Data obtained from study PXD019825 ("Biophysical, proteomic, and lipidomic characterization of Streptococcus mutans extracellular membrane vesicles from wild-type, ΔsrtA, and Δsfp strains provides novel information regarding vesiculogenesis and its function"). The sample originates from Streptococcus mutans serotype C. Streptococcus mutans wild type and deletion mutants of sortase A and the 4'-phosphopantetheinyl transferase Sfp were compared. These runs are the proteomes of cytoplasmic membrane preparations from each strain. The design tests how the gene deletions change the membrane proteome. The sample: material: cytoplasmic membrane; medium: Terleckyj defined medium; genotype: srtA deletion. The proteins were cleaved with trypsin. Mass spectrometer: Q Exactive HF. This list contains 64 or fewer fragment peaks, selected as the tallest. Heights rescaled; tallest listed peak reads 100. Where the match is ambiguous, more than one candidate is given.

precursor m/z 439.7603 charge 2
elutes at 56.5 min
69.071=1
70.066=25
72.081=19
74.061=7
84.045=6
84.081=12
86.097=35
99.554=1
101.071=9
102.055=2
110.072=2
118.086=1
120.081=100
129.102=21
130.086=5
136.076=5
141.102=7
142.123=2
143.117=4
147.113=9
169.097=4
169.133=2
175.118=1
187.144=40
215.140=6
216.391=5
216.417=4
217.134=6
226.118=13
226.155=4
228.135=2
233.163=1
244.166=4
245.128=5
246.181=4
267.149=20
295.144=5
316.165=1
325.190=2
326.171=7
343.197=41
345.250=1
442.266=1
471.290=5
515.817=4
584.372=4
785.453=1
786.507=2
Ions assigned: 70.066: Imm-P, 72.081: Imm-V, 84.045: Imm-Q-NH3, 84.081: Imm-K-NH3, 86.097: Imm-L/I, 101.071: Imm-Q, 118.086: y1, 120.081: Imm-F, 226.118: internal PQ, 226.155: internal KP, 228.135: y2-H2O, 267.149: a2, 295.144: b2, 326.171: y3-NH3, 343.197: y3, 471.290: y4, 584.372: y5
Possible identities:
- FFIKPQV, 95%
Molecular formula: C45H67N9O9; Theoretical neutral mass: 877.5062 Da; Precursor mass error: -0.1 ppm; Matched intensity: 65%; Backbone bonds with an ion: 4 of 6; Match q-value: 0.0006